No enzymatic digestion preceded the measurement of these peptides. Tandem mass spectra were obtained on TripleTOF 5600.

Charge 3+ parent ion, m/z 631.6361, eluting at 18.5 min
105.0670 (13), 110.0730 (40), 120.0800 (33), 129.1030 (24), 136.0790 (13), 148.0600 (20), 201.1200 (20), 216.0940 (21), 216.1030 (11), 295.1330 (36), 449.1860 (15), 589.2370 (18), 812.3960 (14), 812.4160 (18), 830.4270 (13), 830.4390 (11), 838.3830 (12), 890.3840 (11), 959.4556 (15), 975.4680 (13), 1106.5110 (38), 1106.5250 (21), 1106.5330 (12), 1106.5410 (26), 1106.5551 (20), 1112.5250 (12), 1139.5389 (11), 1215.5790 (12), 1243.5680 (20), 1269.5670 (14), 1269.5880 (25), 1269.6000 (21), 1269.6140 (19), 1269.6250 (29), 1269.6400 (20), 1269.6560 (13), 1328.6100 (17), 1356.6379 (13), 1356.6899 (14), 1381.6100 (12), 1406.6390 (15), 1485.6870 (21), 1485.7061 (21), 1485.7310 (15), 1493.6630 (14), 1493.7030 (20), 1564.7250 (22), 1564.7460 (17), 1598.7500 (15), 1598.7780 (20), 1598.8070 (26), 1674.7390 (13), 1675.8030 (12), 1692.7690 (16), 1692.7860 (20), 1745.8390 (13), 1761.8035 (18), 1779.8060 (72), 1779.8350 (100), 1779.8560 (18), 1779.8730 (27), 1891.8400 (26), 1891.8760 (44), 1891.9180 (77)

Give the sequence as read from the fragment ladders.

With a charge of 3+, the precursor at m/z 631.6361 amounts to 1891.886 Da as a neutral molecule.

Take water plus a proton (19.018) as the start and read the y series from the C-terminus:
y1 148.0600: +129.0422 = E
y2 295.1330: +147.0730 = F
y? 830.4270: +535.2940 = an open gap
y? 959.4556: +129.0286 = E
y? 1106.5250: +147.0694 = F
y? 1269.5880: +163.0630 = Y
y? 1406.6390: +137.0510 = H
y? 1493.6630: +87.0240 = S
y? 1692.7690: +199.1060 = tentatively A + Q, order unknown
y? 1779.8060: +87.0370 = S
Gap between the last y ion and the whole peptide (MH+): 113.09 = L/I

Beginning at a proton (1.007), read the b ions from the N-terminus:
b2 201.1200: +200.1127 = tentatively L/I + S, or T + V, order unknown
b? 1356.6379: +1155.5179 = an open gap
b? 1598.7780: +242.1401 = tentatively E + L/I, or K + N, order unknown
b? 1745.8390: +147.0610 = F
Delta (MH+ - H2O - last b): 129.04 = E

b 1356.6379 plus y 830.4270 differs from the neutral mass plus two protons by 293.16 = tentatively H + R, order unknown

What the steps support is LS[gap 199.1060]SHYFE[gap 293.16][gap 242.1401]FE; they leave the rest open. Leu and Ile weigh the same, so both are written L.

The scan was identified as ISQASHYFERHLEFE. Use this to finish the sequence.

199.1060 = QA (calculated 199.096)
293.16 = RH (calculated 293.160)
242.1401 = LE (calculated 242.127)
The whole peptide comes to 1891.885 Da, against 1891.886 measured.

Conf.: 0.99
Assigned peaks:
110.0730 imm. H
120.0800 imm. F
148.0600 y1
201.1200 b2
295.1330 y2
812.3960 y6-H2O
830.4270 y6
838.3830 y13-NH3^2+
959.4556 y7
1106.5250 y8
1269.5880 y9
1356.6379 b11
1406.6390 y10
1493.6630 y11
1564.7250 y12
1598.7780 b13
1674.7390 y13-H2O
1692.7690 y13
1745.8390 b14
1761.8035 y14-H2O
1779.8060 y14